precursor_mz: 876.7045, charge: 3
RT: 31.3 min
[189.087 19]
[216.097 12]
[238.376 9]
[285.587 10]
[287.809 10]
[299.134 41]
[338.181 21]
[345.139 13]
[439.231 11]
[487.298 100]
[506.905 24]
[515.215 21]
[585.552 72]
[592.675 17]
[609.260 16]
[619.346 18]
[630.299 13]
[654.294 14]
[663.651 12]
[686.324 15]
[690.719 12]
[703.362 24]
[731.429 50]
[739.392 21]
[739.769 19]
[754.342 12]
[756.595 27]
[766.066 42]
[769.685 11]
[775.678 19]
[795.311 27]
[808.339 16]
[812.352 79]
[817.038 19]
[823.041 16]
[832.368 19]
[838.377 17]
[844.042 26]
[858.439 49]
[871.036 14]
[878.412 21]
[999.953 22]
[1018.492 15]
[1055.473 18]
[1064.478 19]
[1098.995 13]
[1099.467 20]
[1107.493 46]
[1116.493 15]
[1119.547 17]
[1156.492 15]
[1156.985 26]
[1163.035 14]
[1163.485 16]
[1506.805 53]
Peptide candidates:
1. STQSENQHQGAQDTSDLM(ox)S(ph)PSKR: 85%
Molecular formula: C99H163N34O46PS
Theoretical neutral mass: 2627.0919 Da
Error: -0.1 ppm
Bond coverage: 7 of 22
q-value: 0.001
Organism: Mus musculus
Precursor neutral mass: 2627.092 Da
Order not fixed by the main ion series: S1-T2, S4-D13, D16-M18, P20-R23
What each peak is:
[189.087 19] <b2>
[216.097 12] <unknown>
[238.376 9] <unknown>
[285.587 10] <unknown>
[287.809 10] <unknown>
[299.134 41] <b3-H2O>
[338.181 21] <unknown>
[345.139 13] <internal-QSE>
[439.231 11] <unknown>
[487.298 100] <y4>
[506.905 24] <unknown>
[515.215 21] <y8++>
[585.552 72] <unknown>
[592.675 17] <unknown>
[609.260 16] <y10++>
[619.346 18] <unknown>
[630.299 13] <unknown>
[654.294 14] <y5>
[663.651 12] <unknown>
[686.324 15] <unknown>
[690.719 12] <unknown>
[703.362 24] <y6-H3PO4>
[731.429 50] <unknown>
[739.392 21] <unknown>
[739.769 19] <unknown>
[754.342 12] <unknown>
[756.595 27] <unknown>
[766.066 42] <unknown>
[769.685 11] <unknown>
[775.678 19] <unknown>
[795.311 27] <unknown>
[808.339 16] <unknown>
[812.352 79] <unknown>
[817.038 19] <unknown>
[823.041 16] <unknown>
[832.368 19] <unknown>
[838.377 17] <unknown>
[844.042 26] <p-H3PO4+++>
[858.439 49] <unknown>
[871.036 14] <p-NH3+++>
[878.412 21] <y16-H3PO4++>
[999.953 22] <unknown>
[1018.492 15] <y9-H3PO4>
[1055.473 18] <unknown>
[1064.478 19] <unknown>
[1098.995 13] <unknown>
[1099.467 20] <y9-NH3>
[1107.493 46] <y20-H3PO4++>
[1116.493 15] <y9>
[1119.547 17] <y10-H3PO4>
[1156.492 15] <y20++>
[1156.985 26] <y20++ M+1>
[1163.035 14] <unknown>
[1163.485 16] <unknown>
[1506.805 53] <unknown>

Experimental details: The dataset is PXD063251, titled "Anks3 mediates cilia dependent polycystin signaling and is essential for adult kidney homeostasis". Organism: Mus musculus. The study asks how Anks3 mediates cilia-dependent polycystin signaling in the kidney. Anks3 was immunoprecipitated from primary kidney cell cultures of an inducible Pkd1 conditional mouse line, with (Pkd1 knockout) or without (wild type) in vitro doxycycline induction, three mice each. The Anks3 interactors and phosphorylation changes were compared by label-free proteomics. Anti-Anks3 immunoprecipitation with Protein G magnetic beads; SDS-PAGE, 75 kDa band excised, in-gel reduction, alkylation and trypsin digestion; nanoACQUITY C18 nanoLC, Orbitrap HCD MS/MS, label-free quantitation, triplicate injections. Recorded for this sample: strain: Pkd1 flox/flox; Pax8rtTA; TetOCre; material: primary kidney cell culture; extract: anti-Anks3 immunoprecipitate, 75 kDa gel band. Protease: trypsin. The mass spectrometer was Q Exactive Plus.